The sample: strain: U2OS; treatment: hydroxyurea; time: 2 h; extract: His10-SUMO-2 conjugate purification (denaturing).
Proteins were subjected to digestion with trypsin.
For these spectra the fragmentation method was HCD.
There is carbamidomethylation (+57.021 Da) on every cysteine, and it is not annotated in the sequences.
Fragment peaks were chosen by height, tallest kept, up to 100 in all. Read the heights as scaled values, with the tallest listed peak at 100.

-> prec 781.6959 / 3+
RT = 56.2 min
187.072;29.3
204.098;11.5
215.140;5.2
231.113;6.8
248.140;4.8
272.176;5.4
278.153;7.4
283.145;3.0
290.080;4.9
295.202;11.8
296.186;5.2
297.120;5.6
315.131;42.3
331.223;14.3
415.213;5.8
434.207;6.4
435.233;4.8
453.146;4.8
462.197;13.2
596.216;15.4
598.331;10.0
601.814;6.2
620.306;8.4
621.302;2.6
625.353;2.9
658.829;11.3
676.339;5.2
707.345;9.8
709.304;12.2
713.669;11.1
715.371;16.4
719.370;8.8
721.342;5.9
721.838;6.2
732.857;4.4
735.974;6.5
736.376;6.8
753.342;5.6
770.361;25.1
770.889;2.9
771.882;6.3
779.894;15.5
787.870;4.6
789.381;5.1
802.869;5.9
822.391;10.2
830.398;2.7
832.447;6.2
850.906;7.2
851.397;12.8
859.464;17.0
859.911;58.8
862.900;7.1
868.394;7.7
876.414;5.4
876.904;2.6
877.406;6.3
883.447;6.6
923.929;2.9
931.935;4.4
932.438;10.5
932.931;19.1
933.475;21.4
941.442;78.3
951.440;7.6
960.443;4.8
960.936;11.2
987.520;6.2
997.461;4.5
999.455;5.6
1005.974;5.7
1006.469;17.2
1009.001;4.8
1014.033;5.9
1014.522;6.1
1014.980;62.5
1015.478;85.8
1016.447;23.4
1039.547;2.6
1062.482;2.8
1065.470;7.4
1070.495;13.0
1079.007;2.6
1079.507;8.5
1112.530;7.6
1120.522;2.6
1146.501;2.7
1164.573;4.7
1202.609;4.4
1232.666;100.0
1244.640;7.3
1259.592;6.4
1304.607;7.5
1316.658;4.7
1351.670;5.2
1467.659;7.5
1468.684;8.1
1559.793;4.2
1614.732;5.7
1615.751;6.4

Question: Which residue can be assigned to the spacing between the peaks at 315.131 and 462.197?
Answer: Subtraction gives 147.066, which matches the residue mass of phenylalanine (F) (147.068).

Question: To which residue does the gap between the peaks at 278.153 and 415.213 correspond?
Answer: The separation is 137.060, consistent with histidine (H) at residue mass 137.059.

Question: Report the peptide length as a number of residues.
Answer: Peptide length = 19 residues.

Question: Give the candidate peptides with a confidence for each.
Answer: DAQFYCELNYRLPSGNHMK - 99%

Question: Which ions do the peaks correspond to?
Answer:
278.153 y2
415.213 y3
770.361 y7
883.447 y8
1039.547 y9
1202.609 y10
601.814 y10 2+
1316.658 y11
658.829 y11 2+
715.371 y12 2+
779.894 y13 2+
859.911 y14 2+
941.442 y15 2+
1014.980 y16 2+
1079.007 y17 2+
187.072 b2
315.131 b3
462.197 b4
753.342 y7-NH3
770.889 y13-H2O 2+
850.906 y14-H2O 2+
851.397 y14-NH3 2+
932.438 y15-H2O 2+
932.931 y15-NH3 2+
1005.974 y16-H2O 2+
1006.469 y16-NH3 2+
1070.495 y17-NH3 2+
297.120 b3-H2O
434.207 a4
290.080 CE internal
453.146 YCE internal
1015.478 y16 2+ isotope

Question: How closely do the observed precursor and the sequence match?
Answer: Calculated m/z 781.6930 implies an error of +3.7 ppm.

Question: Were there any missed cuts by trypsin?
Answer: The number of missed sites is 1: after R11.